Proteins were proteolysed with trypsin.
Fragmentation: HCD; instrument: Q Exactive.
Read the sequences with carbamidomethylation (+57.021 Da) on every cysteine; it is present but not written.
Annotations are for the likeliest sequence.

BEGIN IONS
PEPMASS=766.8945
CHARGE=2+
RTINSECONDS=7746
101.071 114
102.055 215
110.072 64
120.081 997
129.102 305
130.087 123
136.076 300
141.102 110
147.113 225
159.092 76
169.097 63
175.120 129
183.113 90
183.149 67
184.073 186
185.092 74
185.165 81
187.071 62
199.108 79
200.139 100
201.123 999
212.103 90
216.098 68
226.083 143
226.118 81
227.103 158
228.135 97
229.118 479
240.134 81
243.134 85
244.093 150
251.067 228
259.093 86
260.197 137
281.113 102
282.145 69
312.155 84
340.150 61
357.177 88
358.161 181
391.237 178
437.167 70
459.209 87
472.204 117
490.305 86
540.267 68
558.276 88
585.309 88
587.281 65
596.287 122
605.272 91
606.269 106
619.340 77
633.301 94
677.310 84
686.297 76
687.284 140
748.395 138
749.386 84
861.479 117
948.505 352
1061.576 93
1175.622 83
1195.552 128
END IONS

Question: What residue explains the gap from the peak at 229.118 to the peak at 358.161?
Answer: The peaks are 129.043 apart, matching glutamate (E) with residue mass 129.043.

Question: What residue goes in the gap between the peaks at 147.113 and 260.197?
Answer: Peak-to-peak difference 113.084; matches leucine or isoleucine (L/I), residue mass 113.084.

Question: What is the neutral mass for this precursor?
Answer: (m/z − 1.00728) × 2 = 1531.774 Da.

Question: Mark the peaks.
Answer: 147.113 y1, 260.197 y2, 391.237 y3, 490.305 y4, 748.395 y6, 861.479 y7, 948.505 y8, 1175.622 y10, 229.118 b2, 358.161 b3, 472.204 b4, 129.102 y1-H2O, 130.087 y1-NH3, 340.150 b3-H2O, 201.123 a2, 357.177 int. LEN, 459.209 int. SIEE, 102.055 immonium E

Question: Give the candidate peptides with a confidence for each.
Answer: DLENLSIEEVMLK [almost certain]

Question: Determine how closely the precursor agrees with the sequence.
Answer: The computed m/z is 766.8975; the error is therefore -3.9 ppm.

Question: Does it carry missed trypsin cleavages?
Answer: The peptide contains none.

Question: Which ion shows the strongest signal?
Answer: Peak m/z 201.123 -> a2: the first 2 residues (DL), charge 1+, minus CO.

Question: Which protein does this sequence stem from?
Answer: Superoxide dismutase (D9Q98_003245, A0A9D4YZ89), residues 79 to 91.